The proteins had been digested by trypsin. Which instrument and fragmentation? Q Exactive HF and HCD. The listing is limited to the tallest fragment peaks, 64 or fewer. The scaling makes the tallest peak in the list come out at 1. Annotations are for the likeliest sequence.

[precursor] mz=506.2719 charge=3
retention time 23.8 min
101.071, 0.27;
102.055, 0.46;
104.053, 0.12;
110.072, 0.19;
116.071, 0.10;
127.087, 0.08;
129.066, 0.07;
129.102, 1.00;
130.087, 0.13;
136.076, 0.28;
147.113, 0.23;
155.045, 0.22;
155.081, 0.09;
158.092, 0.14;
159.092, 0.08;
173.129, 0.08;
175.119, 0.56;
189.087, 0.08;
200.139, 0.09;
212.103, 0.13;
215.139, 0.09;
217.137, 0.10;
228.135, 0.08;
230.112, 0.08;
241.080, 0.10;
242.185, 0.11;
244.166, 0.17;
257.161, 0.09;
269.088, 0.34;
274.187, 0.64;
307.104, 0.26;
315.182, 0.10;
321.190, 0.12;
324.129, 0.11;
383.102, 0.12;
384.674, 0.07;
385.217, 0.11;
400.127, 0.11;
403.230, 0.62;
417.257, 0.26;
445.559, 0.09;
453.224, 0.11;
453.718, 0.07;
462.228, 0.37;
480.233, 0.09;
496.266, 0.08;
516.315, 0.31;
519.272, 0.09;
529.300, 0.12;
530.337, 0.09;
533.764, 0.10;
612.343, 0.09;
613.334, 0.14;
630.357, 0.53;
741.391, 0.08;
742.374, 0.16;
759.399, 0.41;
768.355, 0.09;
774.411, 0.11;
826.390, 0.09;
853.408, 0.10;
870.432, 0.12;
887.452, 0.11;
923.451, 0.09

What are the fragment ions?
175.119 = y1, 274.187 = y2, 403.230 = y3, 516.315 = y4, 759.399 = y6, 242.185 = b2, 529.300 = b5, 887.452 = b8, 158.092 = y1-17, 257.161 = y2-17, 385.217 = y3-18, 613.334 = y5-17, 742.374 = y6-17, 101.071 = Q immonium, 102.055 = E immonium

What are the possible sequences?
  LKESATQENIEVR | 98%

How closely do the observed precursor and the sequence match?
Computed m/z 506.2704, giving +3.0 ppm error.

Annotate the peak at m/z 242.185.
The peak at m/z 242.185 is b2: the first 2 residues (LK), charge 1+.